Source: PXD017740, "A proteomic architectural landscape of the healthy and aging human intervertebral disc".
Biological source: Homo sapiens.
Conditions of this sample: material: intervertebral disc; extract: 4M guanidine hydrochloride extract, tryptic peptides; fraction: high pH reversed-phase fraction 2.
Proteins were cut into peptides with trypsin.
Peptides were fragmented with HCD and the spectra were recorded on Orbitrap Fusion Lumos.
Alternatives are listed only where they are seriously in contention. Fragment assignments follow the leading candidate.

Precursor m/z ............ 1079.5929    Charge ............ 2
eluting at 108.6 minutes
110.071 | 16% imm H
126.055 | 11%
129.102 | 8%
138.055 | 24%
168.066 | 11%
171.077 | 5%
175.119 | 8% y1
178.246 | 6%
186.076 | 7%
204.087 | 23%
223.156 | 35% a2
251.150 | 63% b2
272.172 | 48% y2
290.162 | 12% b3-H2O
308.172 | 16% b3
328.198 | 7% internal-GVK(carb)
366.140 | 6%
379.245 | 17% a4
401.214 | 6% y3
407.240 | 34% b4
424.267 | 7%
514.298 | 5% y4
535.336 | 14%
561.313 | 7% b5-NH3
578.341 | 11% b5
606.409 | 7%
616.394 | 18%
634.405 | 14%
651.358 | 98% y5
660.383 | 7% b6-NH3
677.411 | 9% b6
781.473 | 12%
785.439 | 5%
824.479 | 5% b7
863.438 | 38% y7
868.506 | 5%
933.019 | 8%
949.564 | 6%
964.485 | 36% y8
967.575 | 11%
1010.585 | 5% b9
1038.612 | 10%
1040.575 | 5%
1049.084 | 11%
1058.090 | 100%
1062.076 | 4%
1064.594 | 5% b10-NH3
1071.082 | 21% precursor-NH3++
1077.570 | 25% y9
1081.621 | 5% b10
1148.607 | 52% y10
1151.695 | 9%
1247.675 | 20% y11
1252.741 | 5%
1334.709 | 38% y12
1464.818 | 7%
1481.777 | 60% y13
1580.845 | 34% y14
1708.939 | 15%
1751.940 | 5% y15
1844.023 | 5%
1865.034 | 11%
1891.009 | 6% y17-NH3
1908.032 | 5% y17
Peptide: HLGVK(carb)VFSVAITPDHLEPR
ID confidence: 90%
Modified residues: carbamylation on K5
Molecular formula: C98H156N28O27
Theoretical neutral mass: 2157.1695 Da
Precursor error: +0.8 ppm
Share of listed intensity explained: 66%